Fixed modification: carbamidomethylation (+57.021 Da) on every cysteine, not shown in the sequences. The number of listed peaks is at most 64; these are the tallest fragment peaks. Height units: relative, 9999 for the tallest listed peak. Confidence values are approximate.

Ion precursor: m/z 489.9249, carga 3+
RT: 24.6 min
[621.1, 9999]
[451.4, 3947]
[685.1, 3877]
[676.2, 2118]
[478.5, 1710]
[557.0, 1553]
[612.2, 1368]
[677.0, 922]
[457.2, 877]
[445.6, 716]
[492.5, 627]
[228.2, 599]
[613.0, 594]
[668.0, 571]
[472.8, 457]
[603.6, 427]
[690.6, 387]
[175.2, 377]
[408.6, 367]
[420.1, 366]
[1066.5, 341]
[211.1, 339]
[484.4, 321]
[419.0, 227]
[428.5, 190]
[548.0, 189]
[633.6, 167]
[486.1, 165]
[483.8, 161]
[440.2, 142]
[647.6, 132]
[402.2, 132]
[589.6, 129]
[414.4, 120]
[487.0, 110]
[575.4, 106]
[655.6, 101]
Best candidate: VQQEQKMRQHR (0.99)
Modified residues: none
Error: +0.3 ppm
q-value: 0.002
Source protein: Voltage-dependent L-type calcium channel subunit beta-1 (CACNB1, A0ABM5GRN2)
Location: 171-181
Assigned peaks: y1 175.2 | y7(2+) 492.5 | y8(2+) 557.0 | y9(2+) 621.1 | y10(2+) 685.1 | b2 228.2 | b2-17 211.1 | y10(3+) or a4 457.2 | y9-18(2+) or y9-17(2+) 612.2 | y10-18(2+) or y10-17(2+) 676.2

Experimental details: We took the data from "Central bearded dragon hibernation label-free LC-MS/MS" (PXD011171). The sample is from Pogona vitticeps. Digestion of the proteins employed trypsin. Run on Orbitrap Fusion Lumos. Fragment m/z values are accurate only to about 0.5.